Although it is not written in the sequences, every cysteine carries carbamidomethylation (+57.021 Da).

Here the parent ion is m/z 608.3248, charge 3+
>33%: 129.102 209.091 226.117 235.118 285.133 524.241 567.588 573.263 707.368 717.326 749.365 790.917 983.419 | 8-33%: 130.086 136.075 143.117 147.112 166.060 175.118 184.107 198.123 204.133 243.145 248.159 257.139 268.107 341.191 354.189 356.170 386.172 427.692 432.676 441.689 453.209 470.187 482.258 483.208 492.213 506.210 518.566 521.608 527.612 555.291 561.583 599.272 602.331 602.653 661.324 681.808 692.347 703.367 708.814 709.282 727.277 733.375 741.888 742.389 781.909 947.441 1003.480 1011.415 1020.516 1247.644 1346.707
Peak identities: y1 +K 147.112 | y2 +G 204.133 | y3 +H 341.191 | y5 +VD 555.291 | y6 +H 692.347 | y7 +G 749.365 | y9 2+ +TI 482.258 | y10 +G 1020.516 | y12 +NI 1247.644 | y13 +V 1346.707 | y14 2+ +H 742.389 | y15 2+ +P 790.917 | y15 3+ 527.612 | b2 +NK 243.145 | b14 2+ 741.888 | y1-H2O 129.102 | y1-NH3 130.086 | y10-NH3 1003.480 | y15-H2O 2+ 781.909 | b2-NH3 226.117 | b14-NH3 2+ 733.375 | precursor-NH3 3+ 602.653
What it could be:
* NKPHVNIGTIGHVDHGK (prob. 99%)
Modified residues: none; Calculated monoisotopic mass: 1821.9598 Da; Mass error: -4.0 ppm; Intensity explained: 33%

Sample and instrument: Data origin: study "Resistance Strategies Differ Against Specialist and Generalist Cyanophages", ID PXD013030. Proteolytic enzyme: trypsin. The instrument in this experiment was Q Exactive; ions were fragmented by HCD.